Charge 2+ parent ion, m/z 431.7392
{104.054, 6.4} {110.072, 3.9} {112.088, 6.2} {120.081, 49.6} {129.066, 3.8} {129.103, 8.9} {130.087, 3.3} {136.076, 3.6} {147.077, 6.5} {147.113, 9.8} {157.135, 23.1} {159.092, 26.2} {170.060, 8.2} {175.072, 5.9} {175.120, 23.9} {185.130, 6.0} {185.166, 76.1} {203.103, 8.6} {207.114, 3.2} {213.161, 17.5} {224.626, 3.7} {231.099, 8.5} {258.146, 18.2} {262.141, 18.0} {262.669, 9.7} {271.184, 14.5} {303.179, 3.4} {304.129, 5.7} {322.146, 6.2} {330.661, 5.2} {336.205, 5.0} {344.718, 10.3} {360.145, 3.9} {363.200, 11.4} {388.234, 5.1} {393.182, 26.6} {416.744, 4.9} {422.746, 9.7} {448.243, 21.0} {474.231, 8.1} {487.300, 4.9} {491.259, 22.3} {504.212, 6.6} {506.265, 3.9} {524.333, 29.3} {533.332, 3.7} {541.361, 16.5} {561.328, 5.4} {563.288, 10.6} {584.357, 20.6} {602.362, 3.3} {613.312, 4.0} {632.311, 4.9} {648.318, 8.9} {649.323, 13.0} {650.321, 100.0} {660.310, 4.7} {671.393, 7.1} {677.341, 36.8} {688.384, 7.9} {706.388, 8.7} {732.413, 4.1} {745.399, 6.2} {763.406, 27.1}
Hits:
  VLSGIMDK	very strong, 99%
Modifications: none; Share of listed intensity explained: 39%; Cleavages seen: 7 of 7; Protein: Phosphoribosylaminoimidazole-succinocarboxamide synthase (purC, A0A8S0W7N9); Location: 161-168
Marked peaks:
- imm M, 104.054
- y1-H2O, 129.103
- y1-NH3, 130.087
- y1, 147.113
- a2, 185.166
- b2, 213.161
- int(LSG), 258.146
- y2, 262.141
- y3, 393.182
- y4, 506.265
- y5, 563.288
- y6-H2O, 632.311
- y6, 650.321
- y7-H2O, 745.399
- y7, 763.406

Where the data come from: Sample organism: Acididesulfobacillus acetoxydans. Sample details: strain: DSM 29876; material: cells; medium: anoxic basal medium with glycerol and yeast extract; time: mid-exponential phase; treatment: nitrate as electron acceptor (20 mM nitrate). The proteins were cleaved with trypsin. Mass spectrometer: Orbitrap Exploris 480. Fragmentation method: HCD.